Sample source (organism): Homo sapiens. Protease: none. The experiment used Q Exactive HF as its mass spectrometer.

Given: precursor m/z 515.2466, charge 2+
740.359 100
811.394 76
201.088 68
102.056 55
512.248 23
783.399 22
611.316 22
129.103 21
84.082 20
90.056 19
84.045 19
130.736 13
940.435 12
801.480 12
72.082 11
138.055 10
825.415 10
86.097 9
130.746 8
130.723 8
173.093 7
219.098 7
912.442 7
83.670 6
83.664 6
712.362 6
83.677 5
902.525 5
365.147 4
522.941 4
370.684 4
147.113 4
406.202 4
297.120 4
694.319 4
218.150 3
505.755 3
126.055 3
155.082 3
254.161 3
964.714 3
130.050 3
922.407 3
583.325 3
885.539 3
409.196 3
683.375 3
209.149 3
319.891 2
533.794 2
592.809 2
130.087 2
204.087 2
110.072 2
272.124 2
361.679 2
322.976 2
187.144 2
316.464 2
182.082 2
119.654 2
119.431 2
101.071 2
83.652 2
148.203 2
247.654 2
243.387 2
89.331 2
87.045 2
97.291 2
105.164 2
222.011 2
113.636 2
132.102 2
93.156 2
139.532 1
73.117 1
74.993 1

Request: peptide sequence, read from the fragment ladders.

In neutral form, the 2+ precursor at m/z 515.2466 has a mass of 1028.479 Da.

From a start of one proton (1.007), the b ions read from the N-terminal end:
b2 254.161: +253.154 = a mass that would fit P + R
b4 512.248: +258.087 = a gap consistent with E + E
b5 611.316: +99.068 = V
b6 740.359: +129.043 = E
b7 811.394: +71.035 = A
b8 940.435: +129.041 = E
Last b ion to whole peptide (MH+, less water): 71.04 = A

Putting the steps together: <253.154><258.087>VEAEA. This is not a full sequence.

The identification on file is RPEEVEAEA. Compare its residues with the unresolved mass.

- RP: calculated 253.154, observed 253.154
- EE: calculated 258.085, observed 258.087
The whole peptide comes to 1028.477 Da, against 1028.479 measured.

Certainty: confident, 99%
Interpreted peaks:
immonium V: 72.082
immonium E-H2O: 84.045
y1: 90.056
immonium E: 102.056
y2-H2O: 201.088
y2: 219.098
b2: 254.161
y3-H2O: 272.124
b6-H2O 2+: 361.679
b6 2+: 370.684
b7 2+: 406.202
b4: 512.248
a5: 583.325
b5: 611.316
a6: 712.362
b6: 740.359
a7: 783.399
b7: 811.394
a8: 912.442
b8: 940.435